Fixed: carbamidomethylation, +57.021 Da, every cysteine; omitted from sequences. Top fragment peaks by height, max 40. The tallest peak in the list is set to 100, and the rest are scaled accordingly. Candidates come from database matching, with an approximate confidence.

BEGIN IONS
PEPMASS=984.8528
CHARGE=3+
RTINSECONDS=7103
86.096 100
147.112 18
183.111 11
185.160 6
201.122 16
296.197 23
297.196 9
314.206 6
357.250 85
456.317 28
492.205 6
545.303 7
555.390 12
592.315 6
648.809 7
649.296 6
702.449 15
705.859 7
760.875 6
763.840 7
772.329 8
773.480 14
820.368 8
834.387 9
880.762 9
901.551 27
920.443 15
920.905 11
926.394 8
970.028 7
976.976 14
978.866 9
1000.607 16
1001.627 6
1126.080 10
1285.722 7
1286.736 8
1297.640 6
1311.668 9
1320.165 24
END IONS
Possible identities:
* ISIPDAERDALDIEEGDLVQAFVVPIK - 0.90
Modified residues: none | Chemical formula: C132H214N32O44 | Explained intensity: 77% | Bonds covered: 11 of 26 | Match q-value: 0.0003 | Protein: Poly(3-hydroxyalkanoate) granule-associated 12 kDa protein (gap12, I3R9Z1) | Location: 76-102 | Taxon: Haloferax mediterranei | Neutral mass: 2951.537 Da
Assignments: 147.112 = y1; 357.250 = y3; 456.317 = y4; 555.390 = y5; 702.449 = y6; 773.480 = y7; 901.551 = y8; 1000.607 = y9; 1320.165 = y24++; 201.122 = b2; 314.206 = b3; 920.443 = b17++; 976.976 = b18++; 1126.080 = b21++; 970.028 = y18-NH3++; 1311.668 = y24-NH3++; 183.111 = b2-H2O; 296.197 = b3-H2O; 760.875 = b14-H2O++; 978.866 = precursor-H2O+++; 86.096 = immonium L/I

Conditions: The analysed material came from Haloferax mediterranei ATCC 33500. Experimental condition: strain: R-4 (ATCC 33500); material: membrane fraction (detergent micelles); genotype: wild type; treatment: anaerobic with 50 mM nitrate (denitrifying); time: 6 days anaerobic incubation; medium: 20% salt water with 0.5% yeast extract; extract: Triton X-100 solubilised membrane proteins; method: reversed-phase peptide LC, positive ESI QTOF, Auto MS/MS. Proteins were digested with trypsin. The fragments were produced by CID.